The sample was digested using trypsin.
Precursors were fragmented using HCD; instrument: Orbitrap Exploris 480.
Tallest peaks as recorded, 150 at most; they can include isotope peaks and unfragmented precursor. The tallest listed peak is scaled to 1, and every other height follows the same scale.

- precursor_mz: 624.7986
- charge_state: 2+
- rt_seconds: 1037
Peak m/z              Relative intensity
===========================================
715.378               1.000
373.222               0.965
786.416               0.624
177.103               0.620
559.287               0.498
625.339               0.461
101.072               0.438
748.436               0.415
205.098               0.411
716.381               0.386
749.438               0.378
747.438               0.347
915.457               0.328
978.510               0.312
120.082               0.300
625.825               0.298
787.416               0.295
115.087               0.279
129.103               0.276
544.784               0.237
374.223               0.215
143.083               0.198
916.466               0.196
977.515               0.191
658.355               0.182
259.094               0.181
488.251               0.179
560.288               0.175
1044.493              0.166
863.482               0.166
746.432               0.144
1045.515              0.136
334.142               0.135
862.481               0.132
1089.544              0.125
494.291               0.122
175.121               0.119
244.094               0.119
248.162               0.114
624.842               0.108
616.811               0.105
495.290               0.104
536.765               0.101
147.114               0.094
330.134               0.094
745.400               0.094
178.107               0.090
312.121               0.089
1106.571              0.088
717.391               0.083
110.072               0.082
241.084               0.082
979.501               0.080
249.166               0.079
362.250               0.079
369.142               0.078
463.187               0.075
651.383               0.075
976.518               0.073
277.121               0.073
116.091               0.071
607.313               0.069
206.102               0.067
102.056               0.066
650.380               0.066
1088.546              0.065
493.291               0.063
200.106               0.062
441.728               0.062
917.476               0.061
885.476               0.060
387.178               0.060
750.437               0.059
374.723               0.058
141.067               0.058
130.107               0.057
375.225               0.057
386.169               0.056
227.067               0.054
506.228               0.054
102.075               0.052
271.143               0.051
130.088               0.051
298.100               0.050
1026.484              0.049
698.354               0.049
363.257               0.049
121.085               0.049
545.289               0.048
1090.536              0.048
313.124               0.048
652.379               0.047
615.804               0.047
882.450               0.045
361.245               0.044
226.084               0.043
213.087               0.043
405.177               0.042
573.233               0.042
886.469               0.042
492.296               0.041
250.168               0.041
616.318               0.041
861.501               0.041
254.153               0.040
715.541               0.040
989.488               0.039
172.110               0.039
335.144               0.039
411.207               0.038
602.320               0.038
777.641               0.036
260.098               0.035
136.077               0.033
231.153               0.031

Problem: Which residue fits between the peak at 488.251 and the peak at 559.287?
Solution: Gap: 71.036 | Match: alanine (A) | Residue mass: 71.037

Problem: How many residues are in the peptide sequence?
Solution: The peptide is 12 residues long.

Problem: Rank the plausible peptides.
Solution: GFEEAGVADPTR (confidence 99%)

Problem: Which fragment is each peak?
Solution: 102.056 E immonium | 120.082 F immonium | 121.085 F immonium 13C | 175.121 y1 | 177.103 a2 | 178.107 a2 13C | 205.098 b2 | 206.102 b2 13C | 213.087 int(DP) | 241.084 int(EE-H2O) | 259.094 int(EE) | 260.098 int(EE) 13C | 277.121 int(FE) | 312.121 int(EEA-H2O) | 330.134 int(EEA) | 334.142 b3 | 335.144 b3 13C | 373.222 y3 | 374.223 y3 13C | 375.225 y3 13C2 | 463.187 b4 | 488.251 y4 | 559.287 y5 | 560.288 y5 13C | 573.233 b6-H2O | 658.355 y6 | 698.354 y7-NH3 | 715.378 y7 | 716.381 y7 13C | 786.416 y8 | 787.416 y8 13C | 915.457 y9 | 916.466 y9 13C | 917.476 y9 13C2 | 1026.484 y10-H2O | 1044.493 y10

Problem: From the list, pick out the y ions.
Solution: y1, y3, y4, y5, y6, y7, y8, y9 and y10.

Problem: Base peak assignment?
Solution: The peak at m/z 715.378 comes from y7, that is, the last 7 residues (GVADPTR), charge 1+.

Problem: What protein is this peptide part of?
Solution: 7-cyano-7-deazaguanine synthase (queC, A0A4V0YQQ3, Solidesulfovibrio carbinolicus), residues 219 to 230.

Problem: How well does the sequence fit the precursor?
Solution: Compared with the calculated m/z (624.7964), the error amounts to +3.5 ppm.